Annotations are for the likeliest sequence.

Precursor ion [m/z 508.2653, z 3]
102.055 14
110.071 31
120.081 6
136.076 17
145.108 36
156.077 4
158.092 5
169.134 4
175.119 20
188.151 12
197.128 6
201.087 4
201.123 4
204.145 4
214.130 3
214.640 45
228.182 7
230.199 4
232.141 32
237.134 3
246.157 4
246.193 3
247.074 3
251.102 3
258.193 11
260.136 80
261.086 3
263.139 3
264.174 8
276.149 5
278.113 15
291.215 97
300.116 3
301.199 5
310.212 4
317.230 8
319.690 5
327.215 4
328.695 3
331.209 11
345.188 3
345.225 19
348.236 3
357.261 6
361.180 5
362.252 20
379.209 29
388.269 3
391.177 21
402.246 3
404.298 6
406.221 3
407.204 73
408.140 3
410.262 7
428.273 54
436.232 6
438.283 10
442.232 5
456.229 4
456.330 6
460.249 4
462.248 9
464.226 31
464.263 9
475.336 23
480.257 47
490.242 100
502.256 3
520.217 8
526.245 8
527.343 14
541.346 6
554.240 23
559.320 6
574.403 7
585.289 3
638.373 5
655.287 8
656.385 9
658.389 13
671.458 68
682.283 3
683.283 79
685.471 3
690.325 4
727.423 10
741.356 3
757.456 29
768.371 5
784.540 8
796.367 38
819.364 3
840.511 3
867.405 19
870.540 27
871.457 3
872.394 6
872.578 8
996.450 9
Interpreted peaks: 291.215 y1 +K(itraq4), 428.273 y2 +H, 214.640 y2 2+, 527.343 y3 +V, 264.174 y3 2+, 656.385 y4 +E, 328.695 y4 2+, 727.423 y5 +A, 840.511 y6 +L, 276.149 b1 +(itraq4)-M, 391.177 b2 +D, 554.240 b3 +Y, 683.283 b4 +E, 796.367 b5 +L, 867.405 b6 +A, 996.450 b7 +E, 410.262 y2-H2O, 638.373 y4-H2O, 319.690 y4-H2O 2+, 526.245 a3, 655.287 a4, 768.371 a5, 408.140 int. DYE, 102.055 imm(E), 110.071 imm(H), 136.076 imm(Y), 145.108 cleaved tag
Candidate: (itraq4)-MDYELAEVHK(itraq4)
P(correct): 0.99
Molecular formula: C62[13C]6H107N15[15N]2O20S | Precursor error: -0.0 ppm | Bond coverage: 9 of 9 | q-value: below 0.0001 | Protein's organism: Mus musculus | Residues whose order the peaks leave open: none

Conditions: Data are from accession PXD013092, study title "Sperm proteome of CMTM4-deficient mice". Source organism: Mus musculus. Conditions of this sample: material: sperm; itraq mix: Cmtm4 knockout and wild type. For digestion, trypsin was used. Acquisition was done on Q Exactive.